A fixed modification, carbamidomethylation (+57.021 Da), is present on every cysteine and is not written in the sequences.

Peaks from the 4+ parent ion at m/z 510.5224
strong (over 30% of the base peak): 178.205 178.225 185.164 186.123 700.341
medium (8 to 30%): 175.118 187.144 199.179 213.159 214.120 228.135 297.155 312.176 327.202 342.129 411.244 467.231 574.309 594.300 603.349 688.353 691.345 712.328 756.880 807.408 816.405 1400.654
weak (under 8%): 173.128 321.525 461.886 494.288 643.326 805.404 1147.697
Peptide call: VINVTLPDEK(gg)QNYVHR - 99%
Elemental formula: C89H143N27O28
Mass error: +0.4 ppm
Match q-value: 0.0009
Protein match: ATP-dependent RNA helicase DDX1 (DDX1, Q92499)
Location: 587-602
Protein's organism: Homo sapiens
Measured neutral mass: 2038.060 Da
Residues the ladder does not order: V1-I2, P7-D8, E9-K10
Marked peaks:
- 175.12: y1
- 312.18: y2
- 411.24: y3
- 574.31: y4
- 688.35: y5
- 816.41: y6
- 594.30: y8²⁺
- 700.34: y10²⁺
- 467.23: y10³⁺
- 756.88: y11²⁺
- 807.41: y12²⁺
- 213.16: b2
- 327.20: b3
- 691.35: y10-H2O²⁺
- 185.16: a2
- 186.12: NV-CO internal
- 214.12: NV internal
- 228.14: IN internal
- 342.13: PDE internal
- 712.33: PDEK(gg)Q internal

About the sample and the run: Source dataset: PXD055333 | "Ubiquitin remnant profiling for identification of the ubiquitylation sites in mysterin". Organism(s): Homo sapiens. Recorded for this sample: strain: HEK293T; material: cells; genotype: mysterin RING finger mutant (H4014N) overexpression; extract: K-ε-GG ubiquitin remnant peptide enrichment. Digestion enzyme: trypsin. Acquisition details: instrument Orbitrap Fusion Lumos, fragmentation HCD.